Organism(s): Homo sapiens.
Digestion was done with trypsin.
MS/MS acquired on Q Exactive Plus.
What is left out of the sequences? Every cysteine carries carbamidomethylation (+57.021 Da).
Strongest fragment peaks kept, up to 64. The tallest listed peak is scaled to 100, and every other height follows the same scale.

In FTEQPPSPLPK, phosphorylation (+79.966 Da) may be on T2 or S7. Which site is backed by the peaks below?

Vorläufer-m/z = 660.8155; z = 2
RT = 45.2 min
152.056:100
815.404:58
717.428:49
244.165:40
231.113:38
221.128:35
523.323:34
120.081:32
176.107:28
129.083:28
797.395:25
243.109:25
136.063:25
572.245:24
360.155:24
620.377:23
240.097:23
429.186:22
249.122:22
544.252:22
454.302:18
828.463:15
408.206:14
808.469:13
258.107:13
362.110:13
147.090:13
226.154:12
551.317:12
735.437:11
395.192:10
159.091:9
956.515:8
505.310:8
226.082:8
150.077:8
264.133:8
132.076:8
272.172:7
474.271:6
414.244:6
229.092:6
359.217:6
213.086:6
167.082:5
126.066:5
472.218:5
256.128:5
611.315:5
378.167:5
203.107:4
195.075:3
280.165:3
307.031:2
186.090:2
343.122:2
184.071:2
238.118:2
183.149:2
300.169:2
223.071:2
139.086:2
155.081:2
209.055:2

The modification resides on S7; written in full, FTEQPPS(+79.97)PLPK. When tested against b2 at 249.122, y7++ at 408.206 and y7 at 815.404, the placement at S7 holds and the placement at T2 does not.

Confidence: 99%
Matched peaks: 120.081 imm F, 221.128 a2, 226.154 y2-H2O, 231.113 b2-H2O, 240.097 internal-EQ-H2O, 244.165 y2, 249.122 b2, 258.107 internal-EQ, 359.217 y7-H3PO4++, 360.155 b3-H2O, 362.110 internal-PPS(+79.97), 378.167 b3, 408.206 y7++, 454.302 y4, 523.323 y5-H3PO4, 572.245 internal-PPS(+79.97)PL, 620.377 y6-H3PO4, 717.428 y7-H3PO4, 797.395 y7-H2O, 815.404 y7